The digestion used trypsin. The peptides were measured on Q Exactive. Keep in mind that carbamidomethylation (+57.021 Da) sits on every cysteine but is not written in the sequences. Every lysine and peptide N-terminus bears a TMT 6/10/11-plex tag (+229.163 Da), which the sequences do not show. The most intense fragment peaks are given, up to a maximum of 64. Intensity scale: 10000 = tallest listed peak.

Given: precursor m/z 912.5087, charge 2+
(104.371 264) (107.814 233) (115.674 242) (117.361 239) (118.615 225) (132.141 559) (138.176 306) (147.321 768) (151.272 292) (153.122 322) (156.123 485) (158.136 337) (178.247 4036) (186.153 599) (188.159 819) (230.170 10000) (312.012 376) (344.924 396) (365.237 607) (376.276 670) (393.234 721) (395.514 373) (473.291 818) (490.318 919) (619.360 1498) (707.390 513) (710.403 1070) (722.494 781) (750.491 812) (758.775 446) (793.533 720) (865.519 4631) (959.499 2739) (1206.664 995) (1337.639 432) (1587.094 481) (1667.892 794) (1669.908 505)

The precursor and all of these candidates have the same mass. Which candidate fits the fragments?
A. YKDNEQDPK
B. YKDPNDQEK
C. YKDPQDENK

YKDPQDENK, choice C. How many b and y ions does each candidate match? 5 for A, 5 for B and 7 for C.

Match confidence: 0.99
What each peak is: 376.276 is y1+, 490.318 is y2+, 619.360 is y3+, 959.499 is y6+, 393.234 is b1+, 750.491 is b2+, 865.519 is b3+, 473.291 is y2-NH3+, 707.390 is y8-H2O++, 365.237 is a1+, 722.494 is a2+, 230.170 is cleaved tag